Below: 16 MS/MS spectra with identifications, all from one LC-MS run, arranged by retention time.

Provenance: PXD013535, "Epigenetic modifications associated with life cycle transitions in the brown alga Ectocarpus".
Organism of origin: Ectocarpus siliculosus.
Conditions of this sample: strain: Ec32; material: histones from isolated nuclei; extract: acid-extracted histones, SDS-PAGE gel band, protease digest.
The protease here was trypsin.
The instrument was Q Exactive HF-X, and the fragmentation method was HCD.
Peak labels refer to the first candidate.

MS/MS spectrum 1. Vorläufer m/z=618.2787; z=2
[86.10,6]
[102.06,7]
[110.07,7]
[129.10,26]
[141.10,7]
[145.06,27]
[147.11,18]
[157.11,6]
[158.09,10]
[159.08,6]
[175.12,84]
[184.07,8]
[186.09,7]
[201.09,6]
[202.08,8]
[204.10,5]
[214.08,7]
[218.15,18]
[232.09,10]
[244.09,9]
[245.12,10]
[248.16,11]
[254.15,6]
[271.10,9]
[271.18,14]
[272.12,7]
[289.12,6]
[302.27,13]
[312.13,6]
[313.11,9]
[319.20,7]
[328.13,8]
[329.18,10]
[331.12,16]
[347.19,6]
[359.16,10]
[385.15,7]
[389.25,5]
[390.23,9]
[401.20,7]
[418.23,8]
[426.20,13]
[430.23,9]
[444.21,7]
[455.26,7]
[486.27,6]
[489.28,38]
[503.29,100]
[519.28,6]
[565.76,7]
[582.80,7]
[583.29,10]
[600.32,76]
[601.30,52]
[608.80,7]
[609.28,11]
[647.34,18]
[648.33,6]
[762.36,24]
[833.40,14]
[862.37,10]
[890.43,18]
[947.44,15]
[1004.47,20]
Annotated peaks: b2 = 145.06 | y1-H2O = 129.10 | y8 = 762.36 | y12 = 1004.47 | y7 = 647.34 | y1 = 147.11 | y10 = 890.43 | y11 = 947.44 | y9 = 833.40 | prec-H2O²⁺ = 609.28 | y2 = 248.16 | b3 = 232.09 | int. GAD = 244.09 | b4-H2O = 271.10 | y4 = 390.23 | int. GSG = 202.08 | int. GSG-H2O = 184.07 | b5-H2O = 328.13 | int. GGA = 186.09 | y3 = 319.20 | int. AEA = 272.12 | b3-H2O = 214.08 | imm E = 102.06 | b6-H2O = 385.15 | y14-H2O²⁺ = 565.76 | y5 = 519.28 | b4 = 289.12 | a3 = 204.10
Sequence: SGSGGGADGAEAATK, probability 99%
Mods: none | Molecular formula: C47H78N16O23 | Matched intensity: 35%

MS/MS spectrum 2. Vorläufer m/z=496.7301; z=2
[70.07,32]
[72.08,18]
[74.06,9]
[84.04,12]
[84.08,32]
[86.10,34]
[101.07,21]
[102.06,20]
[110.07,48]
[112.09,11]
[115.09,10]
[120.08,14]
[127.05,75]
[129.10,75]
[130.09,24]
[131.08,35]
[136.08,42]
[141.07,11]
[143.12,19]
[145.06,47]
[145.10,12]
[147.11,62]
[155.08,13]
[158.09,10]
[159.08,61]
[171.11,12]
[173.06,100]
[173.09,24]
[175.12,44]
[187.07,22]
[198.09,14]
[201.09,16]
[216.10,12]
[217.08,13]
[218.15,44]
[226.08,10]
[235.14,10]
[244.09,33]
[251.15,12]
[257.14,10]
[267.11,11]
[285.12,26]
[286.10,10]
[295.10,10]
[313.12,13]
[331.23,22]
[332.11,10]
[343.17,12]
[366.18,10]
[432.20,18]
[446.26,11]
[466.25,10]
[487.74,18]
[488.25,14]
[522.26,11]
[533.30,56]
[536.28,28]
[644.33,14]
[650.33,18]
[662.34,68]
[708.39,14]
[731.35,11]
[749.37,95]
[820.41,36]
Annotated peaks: b2 = 173.06 | y7 = 749.37 | y1-H2O = 129.10 | y6 = 662.34 | y1 = 147.11 | int. AS = 159.08 | y5 = 533.30 | a2 = 145.06 | y2 = 218.15 | y8 = 820.41 | int. AS-CO = 131.08 | imm L/I = 86.10 | b3 = 244.09 | imm K-NH3 = 84.08 | y1-NH3 = 130.09 | y3 = 331.23 | int. DA = 187.07 | imm E = 102.06 | y6-H2O = 644.33 | b4-H2O = 313.12 | int. SE = 217.08 | imm E-H2O = 84.04 | a3 = 216.10 | y7-H2O = 731.35 | y4 = 446.26 | int. AS-H2O = 141.07 | int. ESD = 332.11 | y7-H2O²⁺ = 366.18 | b3-H2O = 226.08
Sequence: GDASESDLAK, probability 99%
Mods: none | Molecular formula: C39H65N11O19 | Matched intensity: 59%

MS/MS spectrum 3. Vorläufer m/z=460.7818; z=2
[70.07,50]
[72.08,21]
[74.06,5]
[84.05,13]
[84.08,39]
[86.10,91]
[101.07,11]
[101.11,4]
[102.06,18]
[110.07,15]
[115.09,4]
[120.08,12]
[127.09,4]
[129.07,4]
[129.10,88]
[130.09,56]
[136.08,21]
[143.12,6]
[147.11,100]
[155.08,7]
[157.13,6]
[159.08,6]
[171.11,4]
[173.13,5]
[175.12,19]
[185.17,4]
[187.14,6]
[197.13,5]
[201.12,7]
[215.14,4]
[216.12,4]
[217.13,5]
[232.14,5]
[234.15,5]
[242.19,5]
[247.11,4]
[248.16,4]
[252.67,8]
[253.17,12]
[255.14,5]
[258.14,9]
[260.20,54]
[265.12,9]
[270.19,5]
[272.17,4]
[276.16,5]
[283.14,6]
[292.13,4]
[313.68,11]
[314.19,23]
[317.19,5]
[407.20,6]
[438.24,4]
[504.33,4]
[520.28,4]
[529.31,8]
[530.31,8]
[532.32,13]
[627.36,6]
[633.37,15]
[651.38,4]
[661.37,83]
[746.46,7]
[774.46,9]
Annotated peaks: y1 = 147.11 | imm L/I = 86.10 | y1-H2O = 129.10 | b5 = 661.37 | y1-NH3 = 130.09 | y2 = 260.20 | imm K-NH3 = 84.08 | imm Y = 136.08 | imm V = 72.08 | imm E = 102.06 | a5 = 633.37 | imm E-H2O = 84.05 | b4 = 532.32 | b2-NH3 = 253.17 | b6 = 774.46 | a6 = 746.46 | y2-H2O = 242.19 | b2 = 270.19 | imm K = 101.11 | a4 = 504.33 | y5 = 651.38
Sequence: LRYVEIK, probability 85% / something else, probability 15%
Mods: none | Molecular formula: C43H73N11O11 | Matched intensity: 66%

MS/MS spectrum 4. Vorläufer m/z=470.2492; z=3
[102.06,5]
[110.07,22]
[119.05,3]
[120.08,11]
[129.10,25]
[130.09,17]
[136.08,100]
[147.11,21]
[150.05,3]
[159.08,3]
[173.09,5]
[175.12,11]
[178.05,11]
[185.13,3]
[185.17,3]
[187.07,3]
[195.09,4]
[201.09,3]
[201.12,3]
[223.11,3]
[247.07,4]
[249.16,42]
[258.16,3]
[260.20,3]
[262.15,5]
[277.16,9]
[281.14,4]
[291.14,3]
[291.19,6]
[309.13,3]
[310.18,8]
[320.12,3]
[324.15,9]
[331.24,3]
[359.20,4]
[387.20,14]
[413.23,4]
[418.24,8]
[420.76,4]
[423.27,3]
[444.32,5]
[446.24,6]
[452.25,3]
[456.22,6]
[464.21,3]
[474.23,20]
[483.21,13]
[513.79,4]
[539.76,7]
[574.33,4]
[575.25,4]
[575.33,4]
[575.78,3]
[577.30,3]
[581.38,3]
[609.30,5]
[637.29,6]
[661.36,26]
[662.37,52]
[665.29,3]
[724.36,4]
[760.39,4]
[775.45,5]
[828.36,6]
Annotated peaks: imm Y = 136.08 | y1-H2O = 129.10 | imm H = 110.07 | y1 = 147.11 | y1-NH3 = 130.09 | b10²⁺ = 483.21 | b8-H2O²⁺ = 324.15 | b11²⁺ = 539.76 | y5²⁺ = 291.19 | b9 = 828.36 | y4 = 444.32 | imm E = 102.06 | y9-NH3²⁺ = 513.79 | a4 = 281.14 | y11³⁺ = 413.23 | y2 = 260.20 | b8 = 665.29 | y5 = 581.38 | y3 = 331.24 | b4 = 309.13
Sequence: GGGHGELGYHLALK, probability 99%
Mods: none | Molecular formula: C63H97N19O18 | Matched intensity: 44%
Further peaks fit a co-eluting peptide: YLSGVGVSR, 2+, precursor 469.26. Ions: y1 = 175.12 | y2 = 262.15 | b2 = 277.16 | y4 = 418.24 | y6 = 574.33 | b6 = 577.30 | y7 = 661.36

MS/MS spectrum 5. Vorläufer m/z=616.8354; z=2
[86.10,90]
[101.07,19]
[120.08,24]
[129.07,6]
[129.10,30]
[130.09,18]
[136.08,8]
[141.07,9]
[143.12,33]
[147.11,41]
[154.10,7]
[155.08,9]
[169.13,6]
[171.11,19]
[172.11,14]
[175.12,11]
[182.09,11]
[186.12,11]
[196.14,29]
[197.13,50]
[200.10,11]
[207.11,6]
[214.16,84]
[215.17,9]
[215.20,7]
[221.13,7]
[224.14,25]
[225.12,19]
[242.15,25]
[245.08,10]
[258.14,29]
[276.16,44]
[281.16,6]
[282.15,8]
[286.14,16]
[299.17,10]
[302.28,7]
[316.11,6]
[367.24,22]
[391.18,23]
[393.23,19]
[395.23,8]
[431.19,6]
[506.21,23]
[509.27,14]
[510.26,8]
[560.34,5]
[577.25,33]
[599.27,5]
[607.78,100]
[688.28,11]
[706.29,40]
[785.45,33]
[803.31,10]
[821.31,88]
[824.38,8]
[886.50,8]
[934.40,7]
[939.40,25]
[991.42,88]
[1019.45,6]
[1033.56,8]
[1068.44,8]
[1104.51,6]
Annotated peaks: y1 = 147.11 | y8 = 785.45 | y1-H2O = 129.10 | imm F = 120.08 | y8²⁺ = 393.23 | a1 = 101.07 | y1-NH3 = 130.09 | a2 = 172.11 | b2 = 200.10 | b2-H2O = 182.09 | y10 = 1033.56 | y9 = 886.50 | b4-NH3 = 431.19 | y6 = 560.34
Sequence: QAFTPQTAAAVK, probability 90%
Mods: none | Molecular formula: C55H89N15O17 | Matched intensity: 18%
Further peaks fit a co-eluting peptide: QLGLDEADDEK, 2+, precursor 616.79. Ions: b2 = 242.15 | y2 = 276.16 | b3 = 299.17 | y3 = 391.18 | y4 = 506.21 | y5 = 577.25 | y6 = 706.29 | y7 = 821.31 | y8 = 934.40 | y9 = 991.42 | y10 = 1104.51

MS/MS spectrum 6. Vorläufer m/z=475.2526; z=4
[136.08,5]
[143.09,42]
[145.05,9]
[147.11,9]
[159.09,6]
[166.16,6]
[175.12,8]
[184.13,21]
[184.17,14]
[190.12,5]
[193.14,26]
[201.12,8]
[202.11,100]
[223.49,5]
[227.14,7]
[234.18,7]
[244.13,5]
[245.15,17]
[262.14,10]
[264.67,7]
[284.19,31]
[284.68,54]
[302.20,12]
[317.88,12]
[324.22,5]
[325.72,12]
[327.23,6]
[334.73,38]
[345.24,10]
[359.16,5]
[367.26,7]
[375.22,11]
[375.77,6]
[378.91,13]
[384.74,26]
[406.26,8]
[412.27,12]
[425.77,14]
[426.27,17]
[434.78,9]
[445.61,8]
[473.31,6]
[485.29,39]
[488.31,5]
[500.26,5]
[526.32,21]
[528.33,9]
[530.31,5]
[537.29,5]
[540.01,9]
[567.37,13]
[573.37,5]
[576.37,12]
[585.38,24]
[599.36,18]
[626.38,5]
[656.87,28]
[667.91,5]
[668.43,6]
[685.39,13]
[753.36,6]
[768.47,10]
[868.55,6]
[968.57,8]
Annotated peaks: y3 = 375.22 | y2 = 262.14 | y1 = 147.11 | b2 = 244.13 | b3 = 359.16 | y4 = 488.31
Sequence: KDDLTDSGHVVDKILDK, probability 90%
Mods: none | Molecular formula: C81H136N22O30 | Matched intensity: 5%

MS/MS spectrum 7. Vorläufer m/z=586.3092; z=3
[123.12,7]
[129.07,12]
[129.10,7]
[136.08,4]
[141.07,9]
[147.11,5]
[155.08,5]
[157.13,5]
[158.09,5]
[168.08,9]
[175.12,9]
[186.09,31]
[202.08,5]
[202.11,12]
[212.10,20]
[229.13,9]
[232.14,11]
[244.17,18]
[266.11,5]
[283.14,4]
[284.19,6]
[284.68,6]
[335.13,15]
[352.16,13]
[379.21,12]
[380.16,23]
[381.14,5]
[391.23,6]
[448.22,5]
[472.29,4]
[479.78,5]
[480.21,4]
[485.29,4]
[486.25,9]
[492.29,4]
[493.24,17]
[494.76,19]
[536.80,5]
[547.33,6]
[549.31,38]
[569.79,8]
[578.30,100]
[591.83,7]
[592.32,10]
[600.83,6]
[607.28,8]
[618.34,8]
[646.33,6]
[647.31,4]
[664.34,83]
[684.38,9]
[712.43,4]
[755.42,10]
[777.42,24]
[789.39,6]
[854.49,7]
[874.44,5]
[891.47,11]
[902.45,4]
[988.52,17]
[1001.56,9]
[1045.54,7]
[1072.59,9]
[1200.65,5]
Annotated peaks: b3 = 186.09 | y2 = 244.17 | b2 = 129.07 | y11-NH3²⁺ = 592.32 | y7 = 755.42 | b3-H2O = 168.08 | y10 = 1072.59 | y6 = 684.38 | y9 = 1001.56 | y8 = 854.49 | y1-H2O = 129.10 | y11²⁺ = 600.83 | y5 = 547.33 | y3 = 391.23 | y11 = 1200.65 | a3 = 158.09 | y10²⁺ = 536.80 | y1 = 147.11 | y4-H2O = 472.29
Sequence: AGGANSVQAFVAHGVFPK, probability 99%
Mods: none | Molecular formula: C80H121N23O22 | Matched intensity: 23%

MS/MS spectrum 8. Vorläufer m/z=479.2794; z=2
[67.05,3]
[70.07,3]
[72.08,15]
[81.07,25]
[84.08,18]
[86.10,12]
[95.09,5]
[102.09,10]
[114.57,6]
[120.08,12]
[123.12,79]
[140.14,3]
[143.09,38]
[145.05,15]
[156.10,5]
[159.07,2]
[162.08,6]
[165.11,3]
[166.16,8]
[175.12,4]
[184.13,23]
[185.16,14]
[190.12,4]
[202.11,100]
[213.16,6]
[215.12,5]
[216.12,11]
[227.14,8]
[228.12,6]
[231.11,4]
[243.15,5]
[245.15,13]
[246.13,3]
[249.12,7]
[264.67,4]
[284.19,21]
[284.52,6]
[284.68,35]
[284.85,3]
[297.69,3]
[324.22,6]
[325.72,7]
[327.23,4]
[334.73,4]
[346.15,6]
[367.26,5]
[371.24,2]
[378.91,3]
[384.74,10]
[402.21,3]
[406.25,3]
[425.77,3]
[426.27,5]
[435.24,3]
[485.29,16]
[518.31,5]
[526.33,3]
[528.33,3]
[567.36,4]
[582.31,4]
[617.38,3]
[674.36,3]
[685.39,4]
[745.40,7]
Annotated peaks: imm V = 72.08 | a2 = 185.16 | imm L/I = 86.10 | y6 = 745.40 | b2 = 213.16 | y1 = 175.12 | b5 = 526.33 | y5 = 674.36
Sequence: VLALEWAR, probability 90%
Mods: none | Molecular formula: C45H72N12O11 | Matched intensity: 10%

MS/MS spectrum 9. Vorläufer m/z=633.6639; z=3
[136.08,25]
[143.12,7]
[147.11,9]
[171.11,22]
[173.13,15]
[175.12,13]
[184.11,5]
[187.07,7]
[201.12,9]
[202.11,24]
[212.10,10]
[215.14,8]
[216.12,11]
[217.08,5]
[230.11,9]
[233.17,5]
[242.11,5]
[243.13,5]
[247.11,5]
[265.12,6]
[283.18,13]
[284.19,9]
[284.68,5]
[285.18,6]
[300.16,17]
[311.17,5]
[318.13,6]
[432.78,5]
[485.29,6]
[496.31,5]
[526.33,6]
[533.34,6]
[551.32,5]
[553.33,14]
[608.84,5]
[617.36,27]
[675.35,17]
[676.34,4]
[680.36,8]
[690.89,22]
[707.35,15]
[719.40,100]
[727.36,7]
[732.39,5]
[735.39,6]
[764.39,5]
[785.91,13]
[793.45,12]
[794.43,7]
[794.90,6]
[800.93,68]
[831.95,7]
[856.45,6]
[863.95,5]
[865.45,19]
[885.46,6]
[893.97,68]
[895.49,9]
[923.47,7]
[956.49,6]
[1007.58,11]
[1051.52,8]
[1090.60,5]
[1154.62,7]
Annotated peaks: y13²⁺ = 785.91 | y6 = 793.45 | y8 = 1007.58 | b3-H2O = 212.10 | b3 = 230.11 | y1 = 147.11 | y5 = 680.36 | b8-H2O = 727.36 | y9 = 1154.62 | y12²⁺ = 735.39 | b4-H2O = 311.17 | y4 = 551.32 | y11-NH3²⁺ = 676.34
Sequence: AGTVTTDVM[+15.9949]LTLEEFKK, probability 90%
Mods: oxidation on M9 | Molecular formula: C83H139N19O29S | Matched intensity: 13%

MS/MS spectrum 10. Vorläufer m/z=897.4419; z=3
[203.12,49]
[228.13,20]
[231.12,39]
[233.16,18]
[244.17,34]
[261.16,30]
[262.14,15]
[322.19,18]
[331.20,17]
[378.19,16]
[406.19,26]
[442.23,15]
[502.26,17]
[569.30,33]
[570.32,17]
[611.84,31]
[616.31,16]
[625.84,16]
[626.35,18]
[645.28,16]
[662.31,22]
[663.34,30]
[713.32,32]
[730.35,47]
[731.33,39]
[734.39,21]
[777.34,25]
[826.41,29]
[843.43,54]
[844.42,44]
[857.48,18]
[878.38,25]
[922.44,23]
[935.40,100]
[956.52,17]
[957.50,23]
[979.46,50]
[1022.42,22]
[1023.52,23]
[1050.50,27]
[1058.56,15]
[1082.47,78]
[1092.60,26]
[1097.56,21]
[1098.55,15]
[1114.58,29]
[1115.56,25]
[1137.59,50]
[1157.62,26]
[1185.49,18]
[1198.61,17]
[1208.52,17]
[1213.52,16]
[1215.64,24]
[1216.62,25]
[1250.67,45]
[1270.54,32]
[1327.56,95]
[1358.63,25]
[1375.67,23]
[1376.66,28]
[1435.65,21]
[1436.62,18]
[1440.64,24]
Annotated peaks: y9 = 935.40 | y13 = 1327.56 | y10 = 1082.47 | b13 = 1137.59 | b14 = 1250.67 | b13²⁺ = 569.30 | y12 = 1270.54 | y4 = 406.19 | y8 = 878.38 | y7 = 777.34 | y14 = 1440.64 | b21²⁺ = 957.50 | y6 = 662.31 | int. GGL = 228.13 | b6 = 570.32 | y11 = 1213.52 | y6-NH3 = 645.28 | b14²⁺ = 625.84 | y2 = 262.14 | b5 = 442.23
Sequence: APTTAKPEGGLGGLLGGMFGTDQQGSDK, probability 99%
Mods: none | Molecular formula: C114H184N32O41S | Matched intensity: 38%
Further peaks fit a co-eluting peptide: MVFTSSADGGSYIC[+57.0215]TGTLLNNGNSPK, 3+, precursor 897.75. Ions: b2 = 231.12 | y2 = 244.17 | y3 = 331.20 | b3 = 378.19 | y5 = 502.26 | y6 = 616.31 | y7 = 730.35 | y8 = 843.43 | y9 = 956.52 | y11 = 1114.58

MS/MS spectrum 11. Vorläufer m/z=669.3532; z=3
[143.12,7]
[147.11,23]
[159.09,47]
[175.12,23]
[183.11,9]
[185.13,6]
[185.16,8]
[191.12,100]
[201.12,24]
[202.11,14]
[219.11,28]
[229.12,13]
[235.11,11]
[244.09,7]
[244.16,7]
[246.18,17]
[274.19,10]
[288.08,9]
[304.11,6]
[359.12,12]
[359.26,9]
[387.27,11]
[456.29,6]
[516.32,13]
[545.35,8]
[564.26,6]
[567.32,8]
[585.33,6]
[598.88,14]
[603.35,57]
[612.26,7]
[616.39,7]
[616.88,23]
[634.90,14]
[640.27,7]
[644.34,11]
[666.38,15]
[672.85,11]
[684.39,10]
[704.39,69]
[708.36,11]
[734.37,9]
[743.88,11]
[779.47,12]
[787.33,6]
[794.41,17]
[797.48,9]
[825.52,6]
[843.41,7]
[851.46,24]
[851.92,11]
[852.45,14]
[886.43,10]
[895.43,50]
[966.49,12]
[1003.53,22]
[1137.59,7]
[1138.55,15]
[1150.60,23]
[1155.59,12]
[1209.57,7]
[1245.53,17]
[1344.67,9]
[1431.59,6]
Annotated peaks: y6 = 704.39 | y5 = 603.35 | y7 = 851.46 | a2 = 201.12 | y1 = 175.12 | b6-H2O = 666.38 | y10 = 1138.55 | y4 = 516.32 | b2 = 229.12 | b7-H2O = 779.47 | y8 = 966.49 | b11 = 1155.59 | int. AGDD = 359.12 | y3 = 387.27 | b6 = 684.39 | y2 = 274.19 | int. GDD = 288.08 | b7 = 797.48 | b5-H2O = 567.32 | b11-H2O = 1137.59 | y11 = 1209.57
Sequence: EVLKDVLAGDDFTSELVR, probability 99%
Mods: none | Molecular formula: C88H144N22O31 | Matched intensity: 36%
Further peaks fit a co-eluting peptide: AFSDTAAGHFGSGWAWLVK, 3+, precursor 670.00. Ions: y1 = 147.11 | b2 = 219.11 | y2 = 246.18 | y3 = 359.26 | y4 = 545.35 | y9 = 1003.53 | y10 = 1150.60

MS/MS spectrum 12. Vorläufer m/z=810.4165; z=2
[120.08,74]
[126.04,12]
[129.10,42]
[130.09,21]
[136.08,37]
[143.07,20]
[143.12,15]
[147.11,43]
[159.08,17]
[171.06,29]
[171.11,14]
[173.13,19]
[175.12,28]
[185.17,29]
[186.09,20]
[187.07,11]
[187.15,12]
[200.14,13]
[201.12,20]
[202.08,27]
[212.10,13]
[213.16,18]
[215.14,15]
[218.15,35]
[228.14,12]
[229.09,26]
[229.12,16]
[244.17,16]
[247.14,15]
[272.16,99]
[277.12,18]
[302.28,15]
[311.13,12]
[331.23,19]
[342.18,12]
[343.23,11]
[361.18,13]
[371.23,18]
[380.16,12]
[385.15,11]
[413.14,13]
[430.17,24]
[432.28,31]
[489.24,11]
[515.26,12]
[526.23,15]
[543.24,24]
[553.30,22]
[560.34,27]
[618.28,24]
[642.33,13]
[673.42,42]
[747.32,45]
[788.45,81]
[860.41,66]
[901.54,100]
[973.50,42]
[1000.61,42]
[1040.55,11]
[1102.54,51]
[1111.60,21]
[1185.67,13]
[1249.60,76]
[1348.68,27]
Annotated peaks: b3 = 272.16 | y10 = 1249.60 | imm F = 120.08 | y7 = 860.41 | y9 = 1102.54 | y6 = 747.32 | y8 = 973.50 | y1 = 175.12 | y11 = 1348.68 | y5 = 618.28 | b4 = 371.23 | b2 = 159.08 | a3 = 244.17 | y3 = 361.18 | y4 = 489.24 | a4 = 343.23
Sequence: TGIVFEILEEQGER, probability 99%
Mods: none | Molecular formula: C71H114N18O25 | Matched intensity: 36%

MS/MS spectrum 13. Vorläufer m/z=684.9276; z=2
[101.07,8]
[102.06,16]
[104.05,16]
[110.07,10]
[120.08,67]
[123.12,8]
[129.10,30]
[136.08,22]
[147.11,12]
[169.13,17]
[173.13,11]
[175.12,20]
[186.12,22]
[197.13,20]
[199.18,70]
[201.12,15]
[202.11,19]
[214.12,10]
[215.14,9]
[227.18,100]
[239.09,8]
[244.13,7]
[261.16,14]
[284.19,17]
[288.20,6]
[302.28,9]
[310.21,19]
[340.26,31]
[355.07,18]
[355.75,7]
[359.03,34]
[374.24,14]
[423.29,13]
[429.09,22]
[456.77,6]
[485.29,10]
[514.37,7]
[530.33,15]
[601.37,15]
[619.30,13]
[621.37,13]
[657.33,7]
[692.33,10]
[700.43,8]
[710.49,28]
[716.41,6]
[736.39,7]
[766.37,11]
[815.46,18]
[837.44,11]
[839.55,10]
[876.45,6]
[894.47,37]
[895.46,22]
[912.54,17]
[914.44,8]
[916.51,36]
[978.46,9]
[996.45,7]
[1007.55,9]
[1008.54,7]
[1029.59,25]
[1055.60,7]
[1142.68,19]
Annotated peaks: b2 = 227.18 | a2 = 199.18 | y9 = 916.51 | b3 = 340.26 | y1-H2O = 129.10 | y10 = 1029.59 | y11 = 1142.68 | y8 = 815.46 | y6 = 601.37 | y5 = 530.33 | y3 = 374.24 | y2 = 261.16 | y1 = 147.11 | y7 = 700.43 | y2-NH3 = 244.13
Sequence: LLLLTDVAGVLNK, probability 99%
Mods: none | Molecular formula: C63H113N15O18 | Matched intensity: 37%

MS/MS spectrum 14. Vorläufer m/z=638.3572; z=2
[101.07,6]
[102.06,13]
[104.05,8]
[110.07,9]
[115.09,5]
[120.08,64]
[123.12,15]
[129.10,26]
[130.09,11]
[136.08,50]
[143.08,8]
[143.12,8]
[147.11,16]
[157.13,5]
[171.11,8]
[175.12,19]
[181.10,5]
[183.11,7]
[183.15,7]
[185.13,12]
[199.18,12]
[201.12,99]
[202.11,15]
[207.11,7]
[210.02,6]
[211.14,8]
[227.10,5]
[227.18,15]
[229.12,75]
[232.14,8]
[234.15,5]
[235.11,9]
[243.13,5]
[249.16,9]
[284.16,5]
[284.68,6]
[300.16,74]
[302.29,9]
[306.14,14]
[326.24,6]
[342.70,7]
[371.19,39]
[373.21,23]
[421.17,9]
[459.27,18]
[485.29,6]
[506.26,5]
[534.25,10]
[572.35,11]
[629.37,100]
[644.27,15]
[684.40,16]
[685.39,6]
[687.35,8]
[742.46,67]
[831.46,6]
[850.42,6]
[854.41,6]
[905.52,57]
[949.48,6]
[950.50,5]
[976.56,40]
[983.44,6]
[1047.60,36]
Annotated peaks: y6 = 629.37 | a2 = 201.12 | b2 = 229.12 | b3 = 300.16 | y7 = 742.46 | y8 = 905.52 | imm Y = 136.08 | y9 = 976.56 | b4 = 371.19 | y10 = 1047.60 | y1 = 175.12 | y4 = 459.27 | int. AAY = 306.14 | int. IA = 185.13 | y5 = 572.35 | b5 = 534.25 | int. AY = 235.11 | int. LG = 171.11 | int. LG-CO = 143.12 | y2 = 232.14 | int. AA = 143.08 | int. AY-CO = 207.11 | int. AA-CO = 115.09 | a5 = 506.26 | int. IA-CO = 157.13
Sequence: DIAAYLGINLGR, probability 99%
Mods: none | Molecular formula: C57H94N16O17 | Matched intensity: 65%

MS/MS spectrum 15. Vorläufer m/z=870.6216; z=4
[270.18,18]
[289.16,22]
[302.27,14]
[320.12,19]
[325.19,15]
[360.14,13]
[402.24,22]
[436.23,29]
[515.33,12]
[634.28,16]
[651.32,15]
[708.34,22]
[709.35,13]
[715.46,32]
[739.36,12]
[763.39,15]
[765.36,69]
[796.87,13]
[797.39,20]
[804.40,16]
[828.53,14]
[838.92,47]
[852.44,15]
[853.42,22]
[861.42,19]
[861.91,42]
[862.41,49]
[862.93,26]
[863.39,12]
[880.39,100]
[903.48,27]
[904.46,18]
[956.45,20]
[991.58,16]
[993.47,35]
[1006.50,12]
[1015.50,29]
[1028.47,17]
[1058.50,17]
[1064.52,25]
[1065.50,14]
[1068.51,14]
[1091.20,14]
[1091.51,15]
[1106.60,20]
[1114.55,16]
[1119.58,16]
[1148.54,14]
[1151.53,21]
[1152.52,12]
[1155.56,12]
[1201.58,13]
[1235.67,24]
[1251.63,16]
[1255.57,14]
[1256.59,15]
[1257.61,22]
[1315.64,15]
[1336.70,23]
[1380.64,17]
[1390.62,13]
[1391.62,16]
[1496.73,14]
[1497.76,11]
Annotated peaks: y9 = 880.39 | y8 = 765.36 | y10 = 993.47 | y4 = 436.23 | b7 = 903.48 | y11 = 1064.52 | y3 = 289.16 | y7 = 708.34 | y12 = 1151.53 | int. GFD = 320.12 | b11 = 1391.62 | b6 = 804.40 | y6 = 651.32
Sequence: IDWNKFVDEDEDEGGEGFDMSALDGGSQFGGR, probability 90%
Mods: none | Molecular formula: C148H211N39O57S | Matched intensity: 31%
Further peaks fit a co-eluting peptide: M[+15.9949]PC[+57.0215]TEDYLSLILNR, 2+, precursor 870.92. Ions: y3 = 402.24 | y4 = 515.33 | y7 = 828.53 | y11 = 1336.70 | y12 = 1496.73

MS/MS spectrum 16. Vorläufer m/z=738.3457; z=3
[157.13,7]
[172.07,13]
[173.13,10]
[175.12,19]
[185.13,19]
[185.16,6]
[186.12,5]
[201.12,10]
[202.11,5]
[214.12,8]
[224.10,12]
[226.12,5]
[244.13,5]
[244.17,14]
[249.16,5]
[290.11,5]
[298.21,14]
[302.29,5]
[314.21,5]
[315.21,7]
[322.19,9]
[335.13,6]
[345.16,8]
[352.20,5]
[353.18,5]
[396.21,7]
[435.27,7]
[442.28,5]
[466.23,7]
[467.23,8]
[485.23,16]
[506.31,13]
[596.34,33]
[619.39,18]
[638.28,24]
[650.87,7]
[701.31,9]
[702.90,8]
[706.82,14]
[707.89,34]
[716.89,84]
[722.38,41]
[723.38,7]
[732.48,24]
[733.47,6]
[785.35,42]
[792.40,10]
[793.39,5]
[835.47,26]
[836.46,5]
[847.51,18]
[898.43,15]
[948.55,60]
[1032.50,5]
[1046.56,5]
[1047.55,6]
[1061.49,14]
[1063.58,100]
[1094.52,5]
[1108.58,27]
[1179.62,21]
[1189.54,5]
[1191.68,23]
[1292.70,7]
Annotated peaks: y7 = 785.35 | y6 = 638.28 | y8 = 898.43 | y9 = 1061.49 | b2 = 172.07 | y4 = 466.23 | b3 = 335.13 | y11 = 1189.54
Sequence: GNYFSDLLNGAYIFGDSTMK, probability 90%
Mods: none | Molecular formula: C100H145N23O32S | Matched intensity: 13%